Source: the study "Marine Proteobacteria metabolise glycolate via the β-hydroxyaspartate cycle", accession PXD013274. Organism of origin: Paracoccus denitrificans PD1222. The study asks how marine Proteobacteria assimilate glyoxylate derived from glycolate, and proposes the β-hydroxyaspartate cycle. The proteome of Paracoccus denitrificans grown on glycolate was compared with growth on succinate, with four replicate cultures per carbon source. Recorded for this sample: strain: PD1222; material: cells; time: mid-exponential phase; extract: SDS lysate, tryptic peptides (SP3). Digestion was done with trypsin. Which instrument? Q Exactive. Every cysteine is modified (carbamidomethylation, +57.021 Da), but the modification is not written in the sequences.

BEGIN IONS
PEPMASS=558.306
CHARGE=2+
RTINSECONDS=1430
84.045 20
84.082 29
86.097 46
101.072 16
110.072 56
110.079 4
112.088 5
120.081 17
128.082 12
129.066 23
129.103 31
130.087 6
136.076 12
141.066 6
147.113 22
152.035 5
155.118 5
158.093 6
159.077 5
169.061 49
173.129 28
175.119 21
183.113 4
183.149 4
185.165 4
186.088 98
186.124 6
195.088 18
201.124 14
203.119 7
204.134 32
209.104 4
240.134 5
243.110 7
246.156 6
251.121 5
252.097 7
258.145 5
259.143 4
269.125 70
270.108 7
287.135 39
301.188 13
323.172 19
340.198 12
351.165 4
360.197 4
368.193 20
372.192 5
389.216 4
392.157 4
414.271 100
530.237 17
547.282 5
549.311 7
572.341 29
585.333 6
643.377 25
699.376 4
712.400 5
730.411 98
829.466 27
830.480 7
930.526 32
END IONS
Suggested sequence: GQTVSAGTPLGK
Estimated confidence: firm
PTMs: none | Chemical formula: C47H82N14O17 | Matched intensity: 72% | Bonds covered: 8 of 11 | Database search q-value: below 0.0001 | From protein: Peptidase M23B (Pden_2729, A1B5L9) | Residues whose order the peaks leave open: G1-Q2, G7-T8, P9-L10
Assignments: 84.05 is imm. Q-NH3 | 84.08 is imm. K-NH3 | 86.10 is imm. L/I | 101.07 is imm. Q | 129.07 is int. AG | 129.10 is y1-H2O | 130.09 is y1-NH3 | 141.07 is int. SA-H2O | 147.11 is y1 | 158.09 is a2 | 159.08 is int. SA | 169.06 is b2-NH3 | 173.13 is int. TV-CO | 183.11 is int. TV-H2O | 186.09 is b2 | 186.12 is y2-H2O | 201.12 is int. TV | 204.13 is y2 | 240.13 is int. VSA-H2O | 258.15 is int. VSA | 259.14 is a3 | 269.13 is b3-H2O | 270.11 is b3-NH3 | 287.14 is b3 | 368.19 is b4-H2O | 414.27 is y4 | 572.34 is y6 | 643.38 is y7 | 712.40 is y8-H2O | 730.41 is y8 | 930.53 is y10